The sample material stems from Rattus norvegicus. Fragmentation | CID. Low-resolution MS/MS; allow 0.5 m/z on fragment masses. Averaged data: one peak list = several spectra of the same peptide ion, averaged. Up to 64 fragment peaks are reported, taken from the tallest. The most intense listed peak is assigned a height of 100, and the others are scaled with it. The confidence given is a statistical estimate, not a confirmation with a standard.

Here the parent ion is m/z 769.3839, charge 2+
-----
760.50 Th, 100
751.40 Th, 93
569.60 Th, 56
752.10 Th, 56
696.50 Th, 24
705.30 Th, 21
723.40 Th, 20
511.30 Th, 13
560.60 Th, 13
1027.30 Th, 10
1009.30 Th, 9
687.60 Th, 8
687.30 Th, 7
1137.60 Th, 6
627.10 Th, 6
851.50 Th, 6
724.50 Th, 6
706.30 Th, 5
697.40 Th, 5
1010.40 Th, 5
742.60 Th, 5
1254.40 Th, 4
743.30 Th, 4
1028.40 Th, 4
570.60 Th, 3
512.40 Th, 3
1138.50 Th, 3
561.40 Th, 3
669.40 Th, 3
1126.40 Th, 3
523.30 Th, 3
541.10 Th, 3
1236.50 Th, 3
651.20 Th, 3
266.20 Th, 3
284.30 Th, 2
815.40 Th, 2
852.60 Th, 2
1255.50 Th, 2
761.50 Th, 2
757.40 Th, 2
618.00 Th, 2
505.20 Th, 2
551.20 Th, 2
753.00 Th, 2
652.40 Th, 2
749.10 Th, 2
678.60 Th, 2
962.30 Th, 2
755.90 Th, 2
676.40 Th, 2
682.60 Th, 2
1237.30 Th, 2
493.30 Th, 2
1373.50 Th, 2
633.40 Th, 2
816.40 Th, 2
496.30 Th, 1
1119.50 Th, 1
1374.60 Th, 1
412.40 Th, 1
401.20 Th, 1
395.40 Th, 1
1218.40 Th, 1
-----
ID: EGVDGTQKPDVQHK - 99%
Theoretical neutral mass: 1536.7532 Da
Bonds covered: 6 of 13
Protein: Alpha-1B-glycoprotein (A1bg, Q9EPH1)
Position in protein: 167-180
Order not shown by the fragments: E1-D4, G5-Q7, P9-D10, H13-K14
Identified fragments:
* 760.50 = precursor-H2O++
* 569.60 = y10++
* 705.30 = y6-H2O or y13++
* 723.40 = y6
* 511.30 = y4
* 560.60 = y10-H2O++
* 1027.30 = b10
* 687.30 = b7
* 1137.60 = y10
* 851.50 = y7
* 724.50 = y6 M+1
* 1028.40 = b10 M+1
* 512.40 = y4 M+1
* 1138.50 = y10 M+1
* 669.40 = b7-H2O
* 1126.40 = b11
* 1236.50 = b12-H2O
* 266.20 = y2-H2O
* 284.30 = y2
* 815.40 = b8
* 852.60 = y7 M+1
* 1237.30 = b12-H2O M+1
* 816.40 = b8 M+1
* 401.20 = b4